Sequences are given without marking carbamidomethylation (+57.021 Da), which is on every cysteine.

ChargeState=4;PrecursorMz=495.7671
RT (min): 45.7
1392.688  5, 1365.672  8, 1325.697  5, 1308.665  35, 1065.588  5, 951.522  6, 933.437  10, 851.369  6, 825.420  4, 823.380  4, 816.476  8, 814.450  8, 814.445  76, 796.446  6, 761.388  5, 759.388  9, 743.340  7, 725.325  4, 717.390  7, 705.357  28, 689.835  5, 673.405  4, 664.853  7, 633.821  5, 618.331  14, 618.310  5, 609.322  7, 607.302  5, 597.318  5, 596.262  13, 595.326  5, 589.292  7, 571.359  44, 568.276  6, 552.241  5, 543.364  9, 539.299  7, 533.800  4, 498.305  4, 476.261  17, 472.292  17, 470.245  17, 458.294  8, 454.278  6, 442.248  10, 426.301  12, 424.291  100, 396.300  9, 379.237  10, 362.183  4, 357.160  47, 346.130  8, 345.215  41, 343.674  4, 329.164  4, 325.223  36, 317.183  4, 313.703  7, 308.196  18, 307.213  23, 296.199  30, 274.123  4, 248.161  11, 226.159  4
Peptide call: KPVVFTS[Formyl]EIHPVCLPTK
Match confidence: good, 85%
Runners-up: KPVVFT[Formyl]SEIHPVCLPTK (speculative, 5%)
Too few site-determining ions to place the modification firmly.
PTMs: formylation on S7; Mass error: -7.9 ppm; Cleavages seen: 13 of 16; Neutral mass: 1979.039 Da; Order not fixed by the main ion series: K1-P2, E8-I9, T16-K17
Explained peaks for the first candidate: 248.161 [y2] | 345.215 [y3] | 458.294 [y4] | 618.331 [y5] | 717.390 [y6] | 814.450 [y7] | 951.522 [y8] | 476.261 [y8^2] | 597.318 [y10^2] | 1308.665 [y11] | 705.357 [y12^2] | 226.159 [b2] | 325.223 [b3] | 424.291 [b4] | 571.359 [b5] | 796.446 [y7-18] | 1392.688 [y12-17] | 307.213 [b3-18] | 308.196 [b3-17] | 396.300 [a4] | 543.364 [a5] | 274.123 [internal CL] | 296.199 [internal PVV] | 357.160 [internal PVC] | 470.245 [internal PVCL]

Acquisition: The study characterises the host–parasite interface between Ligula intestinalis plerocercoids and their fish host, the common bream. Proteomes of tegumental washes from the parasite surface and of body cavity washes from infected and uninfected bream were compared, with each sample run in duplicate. The proteins had been digested by trypsin. MS used: timsTOF Pro.